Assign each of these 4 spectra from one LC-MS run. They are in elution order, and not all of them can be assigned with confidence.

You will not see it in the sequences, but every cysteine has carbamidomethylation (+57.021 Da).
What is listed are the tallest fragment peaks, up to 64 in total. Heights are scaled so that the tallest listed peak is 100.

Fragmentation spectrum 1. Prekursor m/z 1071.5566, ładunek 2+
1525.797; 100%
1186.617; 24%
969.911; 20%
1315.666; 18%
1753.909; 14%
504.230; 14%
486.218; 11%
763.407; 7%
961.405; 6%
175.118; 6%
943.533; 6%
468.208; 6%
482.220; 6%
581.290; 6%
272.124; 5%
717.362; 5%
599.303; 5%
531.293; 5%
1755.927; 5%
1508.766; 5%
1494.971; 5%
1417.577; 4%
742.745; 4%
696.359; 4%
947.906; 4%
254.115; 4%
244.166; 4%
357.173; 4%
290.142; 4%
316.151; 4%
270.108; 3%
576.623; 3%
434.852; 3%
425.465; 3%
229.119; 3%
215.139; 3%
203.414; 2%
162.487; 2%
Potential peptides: {"TSTVDLPIENQ[Deamidated]LLWQIDR": 0.50, "TSTVDLPIEN[Deamidated]QLLWQIDR": 0.45}
Localization is not certain.
Precursor neutral mass: 2141.099 Da
Assignments for the leading candidate: y1 (175.118) | y2 (290.142) | y4 (531.293) | y5 (717.362) | y7 (943.533) | y9 (1186.617) | y10 (1315.666) | y12 (1525.797) | y12^2 (763.407) | y14 (1753.909) | b5 (504.230) | y12-NH3 (1508.766) | b3-H2O (272.124) | b5-H2O (486.218) | b6-H2O (599.303) | b7-H2O (696.359) | int. DL (229.119) | int. TVD (316.151) | int. IEN (357.173)

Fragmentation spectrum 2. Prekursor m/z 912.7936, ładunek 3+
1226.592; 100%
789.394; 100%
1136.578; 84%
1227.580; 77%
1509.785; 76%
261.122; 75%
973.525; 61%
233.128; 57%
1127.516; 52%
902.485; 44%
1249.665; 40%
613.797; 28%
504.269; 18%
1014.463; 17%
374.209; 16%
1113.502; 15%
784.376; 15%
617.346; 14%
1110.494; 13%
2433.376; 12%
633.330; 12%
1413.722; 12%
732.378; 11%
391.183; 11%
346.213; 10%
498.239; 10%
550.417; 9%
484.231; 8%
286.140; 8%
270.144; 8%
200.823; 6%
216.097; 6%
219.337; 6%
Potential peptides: {"IPVTDEEQTNVPYIYAIGDILEDK as its M+1 isotope": 0.90}
Modifications: none
Precursor neutral mass: 2735.359 Da (M+1 peak)
Assignments: y3 (391.183) | y4 (504.269) | y5 (617.346) | y6 (732.378) | y7 (789.394) | y8 (902.485) | y9 (973.525) | y10 (1136.578) | y11 (1249.665) | y13 (1509.785) | b7 (784.376) | b10 (1127.516) | b11 (1226.592) | b10-NH3 (1110.494) | int. TN (216.097) | int. PY-CO (233.128) | int. PY (261.122) | int. IGD (286.140) | int. PYI (374.209)

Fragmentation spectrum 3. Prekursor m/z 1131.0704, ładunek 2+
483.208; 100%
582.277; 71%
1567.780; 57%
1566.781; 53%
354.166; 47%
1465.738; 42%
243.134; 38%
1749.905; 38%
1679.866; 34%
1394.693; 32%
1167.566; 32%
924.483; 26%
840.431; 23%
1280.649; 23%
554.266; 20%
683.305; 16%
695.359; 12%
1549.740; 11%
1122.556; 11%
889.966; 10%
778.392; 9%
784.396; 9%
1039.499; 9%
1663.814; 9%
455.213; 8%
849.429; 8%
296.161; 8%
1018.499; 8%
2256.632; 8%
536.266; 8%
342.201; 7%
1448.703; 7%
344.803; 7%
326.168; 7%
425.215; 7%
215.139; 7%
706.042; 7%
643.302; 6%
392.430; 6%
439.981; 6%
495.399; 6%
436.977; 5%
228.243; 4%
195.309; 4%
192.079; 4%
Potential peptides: {"[Gln->pyro-Glu]-QELEVLTANIQDLKEEYSR": 0.99}
Modifications: cyclisation to pyroglutamate on the N-terminus
Precursor mass error: +1.7 ppm
Precursor neutral mass: 2260.126 Da
Assignments: y3 (425.215) | y4 (554.266) | y5 (683.305) | y7 (924.483) | y8 (1039.499) | y9 (1167.566) | y10 (1280.649) | y11 (1394.693) | y12 (1465.738) | y13 (1566.781) | y14 (1679.866) | y14^2 (840.431) | y15^2 (889.966) | b3 (354.166) | b4 (483.208) | b5 (582.277) | b6 (695.359) | y12-NH3 (1448.703) | y13-NH3 (1549.740) | b7-H2O (778.392) | b8-H2O (849.429) | a3 (326.168) | a4 (455.213) | precursor-NH3^2 (1122.556) | int. LT (215.139) | int. EL (243.134) | int. LEV (342.201) | y13 isotope (1567.780)

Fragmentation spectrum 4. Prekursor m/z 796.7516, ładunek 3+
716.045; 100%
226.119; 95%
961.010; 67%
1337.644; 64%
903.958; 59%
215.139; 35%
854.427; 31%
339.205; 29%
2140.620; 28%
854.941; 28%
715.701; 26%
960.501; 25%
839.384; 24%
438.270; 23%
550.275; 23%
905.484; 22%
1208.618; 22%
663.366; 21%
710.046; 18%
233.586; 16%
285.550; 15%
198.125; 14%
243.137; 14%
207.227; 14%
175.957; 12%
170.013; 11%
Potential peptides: {"ELPQLVASVIESESEILHHEK as its M+1 isotope": 0.85, "ELPQ[Deamidated]LVASVIESESEILHHEK": 0.05}
A deamidated peptide is hard to tell from a heavier isotope of the unmodified one.
Modifications: none
Precursor neutral mass: 2387.233 Da (M+1 peak)
Assignments for the leading candidate: y4 (550.275) | y5 (663.366) | y7 (905.484) | y11 (1337.644) | y15^2 (854.427) | y16^2 (903.958) | y17^2 (960.501) | b2 (243.137) | a2 (215.139) | int. LPQ (339.205) | int. PQLV (438.270) | y17^2 isotope (961.010)

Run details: This one is from Homo sapiens. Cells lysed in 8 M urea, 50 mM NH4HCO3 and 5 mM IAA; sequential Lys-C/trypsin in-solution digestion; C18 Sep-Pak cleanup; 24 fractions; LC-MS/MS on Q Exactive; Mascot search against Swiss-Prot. Ions fragmented via HCD.